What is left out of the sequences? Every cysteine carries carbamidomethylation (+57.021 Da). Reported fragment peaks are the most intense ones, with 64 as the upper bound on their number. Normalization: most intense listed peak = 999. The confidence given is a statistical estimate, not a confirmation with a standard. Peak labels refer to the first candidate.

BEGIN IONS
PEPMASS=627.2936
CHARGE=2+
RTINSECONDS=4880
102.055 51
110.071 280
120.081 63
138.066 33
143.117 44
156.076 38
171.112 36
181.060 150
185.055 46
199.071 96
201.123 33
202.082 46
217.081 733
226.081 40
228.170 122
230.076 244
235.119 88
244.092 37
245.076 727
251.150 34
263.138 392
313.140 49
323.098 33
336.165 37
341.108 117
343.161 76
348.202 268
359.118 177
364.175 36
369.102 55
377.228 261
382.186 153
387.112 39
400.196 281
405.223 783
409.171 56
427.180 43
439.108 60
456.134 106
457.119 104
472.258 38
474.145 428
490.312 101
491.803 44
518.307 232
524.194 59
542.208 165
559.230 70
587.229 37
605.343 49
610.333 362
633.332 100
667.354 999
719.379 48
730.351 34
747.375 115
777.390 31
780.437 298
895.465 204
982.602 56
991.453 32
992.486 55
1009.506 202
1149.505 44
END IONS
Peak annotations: y2 = 263.138, y3 = 400.196, y5 = 610.333, y6 = 667.354, y7 = 780.437, y8 = 895.465, y9 = 1009.506, b2 = 245.076, b3 = 359.118, b4 = 474.145, b5 = 587.229, b9 = 991.453, y3-H2O = 382.186, y9-NH3 = 992.486, b3-H2O = 341.108, b4-H2O = 456.134, b4-NH3 = 457.119, a2 = 217.081, a5 = 559.230, internal-LG-CO = 143.117, internal-LG = 171.112, internal-ND-CO = 202.082, internal-EN-H2O = 226.081, internal-ND = 230.076, internal-HP = 235.119, internal-EN = 244.092, internal-LH = 251.150, internal-NDL = 343.161, internal-PLH = 348.202, internal-GPLH = 405.223, E immonium = 102.055, H immonium = 110.071, F immonium = 120.081
Candidates, best first:
#1 DENDLGPLHPF 0.99
Modifications: none
Calculated mass: 1252.5724 Da
Precursor mass error: +0.2 ppm
Explained intensity: 77%
Bond coverage: 7 of 10
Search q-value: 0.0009
Neutral mass: 1252.573 Da
Specificity: one end was not made by the enzyme
Order not fixed by the main ion series: D1-E2, P7-L8, P10-F11

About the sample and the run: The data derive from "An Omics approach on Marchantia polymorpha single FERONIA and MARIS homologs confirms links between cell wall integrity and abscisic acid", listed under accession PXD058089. The sample analysed here came from Marchantia polymorpha. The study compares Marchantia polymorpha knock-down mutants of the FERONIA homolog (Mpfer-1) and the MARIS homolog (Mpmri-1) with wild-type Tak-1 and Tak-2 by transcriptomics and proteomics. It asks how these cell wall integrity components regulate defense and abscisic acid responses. Conditions of this sample: run type: fraction series; material: thallus with rhizoids; pooled conditions: Tak-1, Tak-2, Mpfer-1, Mpmri-1; extract: strong cation exchange fractionation; fraction: SCX fraction 5. The protease here was trypsin. Data were collected with HCD fragmentation on Q Exactive Plus.